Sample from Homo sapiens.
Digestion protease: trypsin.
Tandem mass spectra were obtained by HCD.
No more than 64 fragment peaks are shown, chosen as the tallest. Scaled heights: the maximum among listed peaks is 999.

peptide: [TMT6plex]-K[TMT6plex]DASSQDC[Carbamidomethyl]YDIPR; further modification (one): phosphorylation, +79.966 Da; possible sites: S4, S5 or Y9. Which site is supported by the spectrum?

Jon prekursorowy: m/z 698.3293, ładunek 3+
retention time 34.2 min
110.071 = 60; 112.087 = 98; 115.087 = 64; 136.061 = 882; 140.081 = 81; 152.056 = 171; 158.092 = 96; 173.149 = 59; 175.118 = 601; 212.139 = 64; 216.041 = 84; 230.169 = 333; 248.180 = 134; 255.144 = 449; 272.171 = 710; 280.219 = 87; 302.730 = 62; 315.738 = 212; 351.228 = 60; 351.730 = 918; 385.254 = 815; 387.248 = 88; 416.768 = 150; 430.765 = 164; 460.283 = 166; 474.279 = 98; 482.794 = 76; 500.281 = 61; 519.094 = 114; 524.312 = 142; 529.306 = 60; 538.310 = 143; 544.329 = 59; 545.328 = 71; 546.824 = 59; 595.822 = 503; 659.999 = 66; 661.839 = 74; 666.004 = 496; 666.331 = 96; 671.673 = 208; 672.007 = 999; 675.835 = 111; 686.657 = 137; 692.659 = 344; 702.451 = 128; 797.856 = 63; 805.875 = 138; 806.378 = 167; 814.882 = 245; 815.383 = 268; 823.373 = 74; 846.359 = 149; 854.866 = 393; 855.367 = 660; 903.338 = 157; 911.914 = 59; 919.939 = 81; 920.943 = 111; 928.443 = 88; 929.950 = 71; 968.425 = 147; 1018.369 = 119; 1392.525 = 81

The evidence from b6 2+ at 538.310, b7 2+ at 595.822 and y6 at 903.338 fits Y9 and not S5. Fits Y9, not S4: b4 2+ at 430.765, b7 2+ at 595.822 and y6 at 903.338. The modification is located at Y9, i.e. [TMT6plex]-K[TMT6plex]DASSQDC[Carbamidomethyl]Y[Phospho]DIPR.

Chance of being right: 0.99
Fragment matches: imm. R-NH3 = 112.087, y1-NH3 = 158.092, y1 = 175.118, imm. Y(ph) = 216.041, intact tag = 230.169, y2-NH3 = 255.144, y2 = 272.171, b2 2+ = 351.730, y3 = 385.254, b3 2+ = 387.248, b4 2+ = 430.765, b5 2+ = 474.279, y4 = 500.281, int. DC[Carbamidomethyl]Y[Phospho] = 519.094, b6-H2O 2+ = 529.306, b6 2+ = 538.310, b7 2+ = 595.822, b8 2+ = 675.835, p-NH3 3+ = 692.659, b2 = 702.451, b10-NH3 2+ = 846.359, b10 2+ = 854.866, b10 2+ M+1 = 855.367, y6 = 903.338, y7 = 1018.369